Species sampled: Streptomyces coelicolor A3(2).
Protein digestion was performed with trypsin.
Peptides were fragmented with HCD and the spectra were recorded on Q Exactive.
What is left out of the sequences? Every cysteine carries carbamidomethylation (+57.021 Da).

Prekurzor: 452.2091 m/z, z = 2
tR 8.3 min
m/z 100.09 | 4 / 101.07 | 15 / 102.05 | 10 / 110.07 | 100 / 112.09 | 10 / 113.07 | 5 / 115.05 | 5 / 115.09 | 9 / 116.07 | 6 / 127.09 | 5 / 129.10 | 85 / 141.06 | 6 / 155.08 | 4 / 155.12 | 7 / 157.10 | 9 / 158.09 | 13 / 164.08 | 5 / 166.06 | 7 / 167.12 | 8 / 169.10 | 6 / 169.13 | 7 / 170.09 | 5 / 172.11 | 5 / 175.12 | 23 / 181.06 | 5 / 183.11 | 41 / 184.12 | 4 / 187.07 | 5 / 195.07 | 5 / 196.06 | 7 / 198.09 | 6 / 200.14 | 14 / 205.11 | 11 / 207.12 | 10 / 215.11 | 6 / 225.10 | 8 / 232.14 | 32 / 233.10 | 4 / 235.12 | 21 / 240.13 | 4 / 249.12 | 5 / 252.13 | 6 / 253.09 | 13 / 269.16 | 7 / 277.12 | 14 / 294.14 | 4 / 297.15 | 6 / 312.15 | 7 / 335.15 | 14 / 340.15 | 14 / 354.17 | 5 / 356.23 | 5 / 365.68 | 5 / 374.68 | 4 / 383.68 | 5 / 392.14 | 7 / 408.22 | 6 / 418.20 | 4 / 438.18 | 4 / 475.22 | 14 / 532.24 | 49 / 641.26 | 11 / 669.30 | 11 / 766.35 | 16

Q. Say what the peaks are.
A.
175.12 → y1+
232.14 → y2+
418.20 → y4+
475.22 → y5+
532.24 → y6+
669.30 → y7+
335.15 → y7++
766.35 → y8+
383.68 → y8++
235.12 → b2+
158.09 → y1-NH3+
215.11 → y2-NH3+
374.68 → y8-H2O++
354.17 → b3-H2O+
207.12 → a2+
115.05 → internal GG
187.07 → internal GE
102.05 → Imm-E
110.07 → Imm-H
112.09 → Imm-R-NH3

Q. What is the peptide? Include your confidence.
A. HPHGGGEGR
Certainty: confident

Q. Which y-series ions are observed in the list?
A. y1, y2, y4, y5, y6, y7 and y8.

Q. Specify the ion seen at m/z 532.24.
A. The ion y6+ gives the peak at m/z 532.24; it corresponds to the last 6 residues (GGGEGR), charge 1+.